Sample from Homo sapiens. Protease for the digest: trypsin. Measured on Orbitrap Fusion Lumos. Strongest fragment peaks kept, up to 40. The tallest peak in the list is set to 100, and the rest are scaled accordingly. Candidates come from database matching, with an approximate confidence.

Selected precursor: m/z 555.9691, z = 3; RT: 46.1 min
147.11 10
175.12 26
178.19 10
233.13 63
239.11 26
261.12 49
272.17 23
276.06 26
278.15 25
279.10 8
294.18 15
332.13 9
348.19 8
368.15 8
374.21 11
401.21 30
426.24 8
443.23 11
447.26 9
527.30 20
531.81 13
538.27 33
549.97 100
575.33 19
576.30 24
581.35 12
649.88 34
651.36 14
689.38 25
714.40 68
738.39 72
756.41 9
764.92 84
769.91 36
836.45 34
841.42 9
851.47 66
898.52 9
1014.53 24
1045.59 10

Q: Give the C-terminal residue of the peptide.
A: It is arginine (R).

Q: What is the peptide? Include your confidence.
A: HTEHVFALRPVGFR - 0.99

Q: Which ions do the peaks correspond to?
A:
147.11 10 ?
175.12 26 y1
178.19 10 ?
233.13 63 ?
239.11 26 b2
261.12 49 ?
272.17 23 ?
276.06 26 ?
278.15 25 ?
279.10 8 ?
294.18 15 ?
332.13 9 ?
348.19 8 ?
368.15 8 b3
374.21 11 ?
401.21 30 ?
426.24 8 ?
443.23 11 ?
447.26 9 ?
527.30 20 ?
531.81 13 y9 2+
538.27 33 ?
549.97 100 precursor-H2O 3+
575.33 19 y5
576.30 24 ?
581.35 12 y10 2+
649.88 34 y11 2+
651.36 14 ?
689.38 25 ?
714.40 68 y12 2+
738.39 72 ?
756.41 9 y13-NH3 2+
764.92 84 y13 2+
769.91 36 ?
836.45 34 ?
841.42 9 ?
851.47 66 ?
898.52 9 y8-NH3
1014.53 24 ?
1045.59 10 y9-NH3

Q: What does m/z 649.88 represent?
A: Peak at m/z 649.88, assigned y11 2+: the last 11 residues (HVFALRPVGFR), charge 2+.